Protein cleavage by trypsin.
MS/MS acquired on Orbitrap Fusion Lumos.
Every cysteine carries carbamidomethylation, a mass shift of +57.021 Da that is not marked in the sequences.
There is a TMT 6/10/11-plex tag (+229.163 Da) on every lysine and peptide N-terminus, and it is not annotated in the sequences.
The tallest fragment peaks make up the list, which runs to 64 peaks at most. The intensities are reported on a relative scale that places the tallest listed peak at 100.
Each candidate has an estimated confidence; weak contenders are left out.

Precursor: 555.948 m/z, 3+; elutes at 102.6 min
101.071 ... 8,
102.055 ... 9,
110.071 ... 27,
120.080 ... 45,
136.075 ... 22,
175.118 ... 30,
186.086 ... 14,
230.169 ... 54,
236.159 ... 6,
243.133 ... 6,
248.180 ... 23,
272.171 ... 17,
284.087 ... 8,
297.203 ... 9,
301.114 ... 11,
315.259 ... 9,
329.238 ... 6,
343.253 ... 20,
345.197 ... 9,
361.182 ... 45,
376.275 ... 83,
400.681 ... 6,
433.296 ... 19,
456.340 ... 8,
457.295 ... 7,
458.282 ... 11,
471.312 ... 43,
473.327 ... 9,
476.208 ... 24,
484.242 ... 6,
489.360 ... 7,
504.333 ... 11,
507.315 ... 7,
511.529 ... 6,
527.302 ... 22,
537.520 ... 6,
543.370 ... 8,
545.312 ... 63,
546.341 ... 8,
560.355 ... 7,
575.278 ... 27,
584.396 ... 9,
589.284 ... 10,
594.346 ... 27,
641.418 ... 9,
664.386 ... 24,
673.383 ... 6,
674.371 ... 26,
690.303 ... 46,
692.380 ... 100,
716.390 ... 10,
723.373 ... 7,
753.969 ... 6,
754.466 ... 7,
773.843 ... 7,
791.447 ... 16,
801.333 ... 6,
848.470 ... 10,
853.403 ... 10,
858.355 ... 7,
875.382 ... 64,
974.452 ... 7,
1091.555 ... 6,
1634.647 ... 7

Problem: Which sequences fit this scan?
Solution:
- DLSFVGQDVDGER (99%)

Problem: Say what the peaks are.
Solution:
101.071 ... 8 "immonium Q",
102.055 ... 9 "immonium E",
110.071 ... 27 "unknown",
120.080 ... 45 "immonium F",
136.075 ... 22 "unknown",
175.118 ... 30 "y1",
186.086 ... 14 "GQ internal",
230.169 ... 54 "tag ion",
236.159 ... 6 "unknown",
243.133 ... 6 "unknown",
248.180 ... 23 "unknown",
272.171 ... 17 "unknown",
284.087 ... 8 "unknown",
297.203 ... 9 "unknown",
301.114 ... 11 "GQD internal",
315.259 ... 9 "unknown",
329.238 ... 6 "unknown",
343.253 ... 20 "unknown",
345.197 ... 9 "b1",
361.182 ... 45 "y3",
376.275 ... 83 "unknown",
400.681 ... 6 "y7-H2O 2+",
433.296 ... 19 "unknown",
456.340 ... 8 "unknown",
457.295 ... 7 "unknown",
458.282 ... 11 "b2",
471.312 ... 43 "unknown",
473.327 ... 9 "unknown",
476.208 ... 24 "y4",
484.242 ... 6 "unknown",
489.360 ... 7 "unknown",
504.333 ... 11 "unknown",
507.315 ... 7 "unknown",
511.529 ... 6 "unknown",
527.302 ... 22 "b3-H2O",
537.520 ... 6 "unknown",
543.370 ... 8 "unknown",
545.312 ... 63 "b3",
546.341 ... 8 "unknown",
560.355 ... 7 "unknown",
575.278 ... 27 "y5",
584.396 ... 9 "unknown",
589.284 ... 10 "unknown",
594.346 ... 27 "unknown",
641.418 ... 9 "unknown",
664.386 ... 24 "a4",
673.383 ... 6 "unknown",
674.371 ... 26 "b4-H2O",
690.303 ... 46 "y6",
692.380 ... 100 "b4",
716.390 ... 10 "unknown",
723.373 ... 7 "unknown",
753.969 ... 6 "unknown",
754.466 ... 7 "unknown",
773.843 ... 7 "unknown",
791.447 ... 16 "b5",
801.333 ... 6 "y7-NH3",
848.470 ... 10 "b6",
853.403 ... 10 "unknown",
858.355 ... 7 "y8-NH3",
875.382 ... 64 "y8",
974.452 ... 7 "y9",
1091.555 ... 6 "b8",
1634.647 ... 7 "unknown"

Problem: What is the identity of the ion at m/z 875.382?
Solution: The annotation at m/z 875.382 is y8, which stands for the last 8 residues (GQDVDGER), charge 1+.

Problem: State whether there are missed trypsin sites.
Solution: Zero missed sites.

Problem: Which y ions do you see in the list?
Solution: y1, y3, y4, y5, y6, y8 and y9.